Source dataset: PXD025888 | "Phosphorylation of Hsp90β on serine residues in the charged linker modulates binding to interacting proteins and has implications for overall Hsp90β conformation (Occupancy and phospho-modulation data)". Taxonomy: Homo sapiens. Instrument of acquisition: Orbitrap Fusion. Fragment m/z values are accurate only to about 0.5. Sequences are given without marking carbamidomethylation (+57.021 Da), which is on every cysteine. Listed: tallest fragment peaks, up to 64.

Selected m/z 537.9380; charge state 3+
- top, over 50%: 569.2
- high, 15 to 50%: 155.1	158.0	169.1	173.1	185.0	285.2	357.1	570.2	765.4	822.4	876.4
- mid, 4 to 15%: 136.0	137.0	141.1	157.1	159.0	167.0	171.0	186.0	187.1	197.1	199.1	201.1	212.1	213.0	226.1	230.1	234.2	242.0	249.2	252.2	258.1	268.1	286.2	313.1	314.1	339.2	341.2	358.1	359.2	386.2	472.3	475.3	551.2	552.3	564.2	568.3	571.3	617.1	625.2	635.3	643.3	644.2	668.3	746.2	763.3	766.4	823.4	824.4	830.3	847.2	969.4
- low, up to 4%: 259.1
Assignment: NAVTQEFGPVPDTAR(+10), near certain, 99%
Elemental formula: C63[13C]6H108N16[15N]4O24 | Theoretical neutral mass: 1610.7928 Da | Protein's organism: Homo sapiens | Observed mass: 1610.792 Da
Marked peaks:
m/z 185.0: y1
m/z 357.1: y3
m/z 472.3: y4
m/z 569.2: y5
m/z 668.3: y6
m/z 765.4: y7
m/z 822.4: y8
m/z 969.4: y9
m/z 285.2: b3
m/z 386.2: b4
m/z 643.3: b6
m/z 167.0: y1-H2O
m/z 339.2: y3-H2O
m/z 551.2: y5-H2O
m/z 268.1: b3-NH3
m/z 830.3: b8-NH3
m/z 158.0: a2
m/z 570.2: y5 iso1
m/z 766.4: y7 iso1
m/z 823.4: y8 iso1